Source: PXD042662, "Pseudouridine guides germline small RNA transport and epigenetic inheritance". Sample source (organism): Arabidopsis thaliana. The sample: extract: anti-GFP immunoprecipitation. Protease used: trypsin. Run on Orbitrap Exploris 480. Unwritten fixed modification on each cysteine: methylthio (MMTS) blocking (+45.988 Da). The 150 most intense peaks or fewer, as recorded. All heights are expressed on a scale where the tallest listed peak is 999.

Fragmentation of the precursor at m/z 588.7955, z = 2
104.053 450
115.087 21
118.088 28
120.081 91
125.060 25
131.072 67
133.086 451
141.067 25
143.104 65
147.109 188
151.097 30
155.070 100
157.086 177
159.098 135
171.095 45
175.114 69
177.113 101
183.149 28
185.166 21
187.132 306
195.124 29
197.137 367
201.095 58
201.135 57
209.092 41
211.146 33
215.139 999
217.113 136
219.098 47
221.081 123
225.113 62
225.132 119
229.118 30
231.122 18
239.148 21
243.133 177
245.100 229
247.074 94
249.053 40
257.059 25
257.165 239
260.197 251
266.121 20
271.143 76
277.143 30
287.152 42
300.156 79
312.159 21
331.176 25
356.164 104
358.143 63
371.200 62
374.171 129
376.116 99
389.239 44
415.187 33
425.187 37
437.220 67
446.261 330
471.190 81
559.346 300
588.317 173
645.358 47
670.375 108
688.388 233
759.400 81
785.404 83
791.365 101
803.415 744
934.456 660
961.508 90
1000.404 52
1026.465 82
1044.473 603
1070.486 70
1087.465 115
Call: ELMDELGELK 99%
Mods: none
Molecular formula: C50H85N11O19S
Theoretical neutral mass: 1175.5744 Da
Intensity explained: 47%
Observed mass: 1175.576 Da
Annotated peaks:
m/z 215.139: a2
m/z 803.415: y7
m/z 934.456: y8
m/z 104.053: imm. M
m/z 446.261: y4
m/z 559.346: y5
m/z 260.197: y2
m/z 688.388: y6
m/z 243.133: b2
m/z 374.171: b3
m/z 670.375: y6-H2O
m/z 356.164: b3-H2O
m/z 376.116: internal MDE
m/z 247.074: internal MD
m/z 785.404: y7-H2O
m/z 471.190: b4-H2O
m/z 300.156: internal ELG
m/z 389.239: y3